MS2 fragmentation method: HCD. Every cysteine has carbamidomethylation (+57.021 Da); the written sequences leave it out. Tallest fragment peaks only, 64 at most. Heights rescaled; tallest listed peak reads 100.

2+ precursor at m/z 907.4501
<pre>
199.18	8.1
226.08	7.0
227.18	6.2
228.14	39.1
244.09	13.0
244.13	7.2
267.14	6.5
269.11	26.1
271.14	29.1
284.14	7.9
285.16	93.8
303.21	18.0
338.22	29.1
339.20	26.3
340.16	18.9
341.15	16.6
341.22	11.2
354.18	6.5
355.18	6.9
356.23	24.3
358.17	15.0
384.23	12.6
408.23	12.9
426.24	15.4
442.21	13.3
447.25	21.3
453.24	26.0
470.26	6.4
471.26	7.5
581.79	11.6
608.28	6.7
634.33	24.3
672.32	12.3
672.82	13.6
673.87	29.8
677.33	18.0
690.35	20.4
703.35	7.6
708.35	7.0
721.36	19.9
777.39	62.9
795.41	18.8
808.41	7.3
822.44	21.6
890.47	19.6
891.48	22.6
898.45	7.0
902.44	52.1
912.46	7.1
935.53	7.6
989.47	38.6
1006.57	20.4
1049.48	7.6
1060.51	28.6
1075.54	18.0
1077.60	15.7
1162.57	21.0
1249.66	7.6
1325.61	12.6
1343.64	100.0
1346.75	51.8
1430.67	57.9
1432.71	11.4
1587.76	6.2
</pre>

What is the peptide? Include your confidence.
INGVSPWASPQHSALSY 0.99

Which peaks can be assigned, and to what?
mz,ion
269.11,y2
677.33,y6
902.44,y8
989.47,y9
1060.51,y10
1343.64,y12
672.32,y12 2+
1430.67,y13
228.14,b2
285.16,b3
384.23,b4
471.26,b5
912.46,b9
1432.71,b14
267.14,b3-H2O
453.24,b5-H2O
808.41,b8-NH3
672.82,b13-NH3 2+
708.35,b14-NH3 2+
356.23,a4
898.45,precursor-H2O 2+
244.13,int(GVS)
271.14,int(NGV)
284.14,int(PW)
355.18,int(PWA)
358.17,int(NGVS)
634.33,int(PQHSAL)

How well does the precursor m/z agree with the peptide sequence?
The mass error is +3.4 ppm, as the calculated m/z is 907.4470.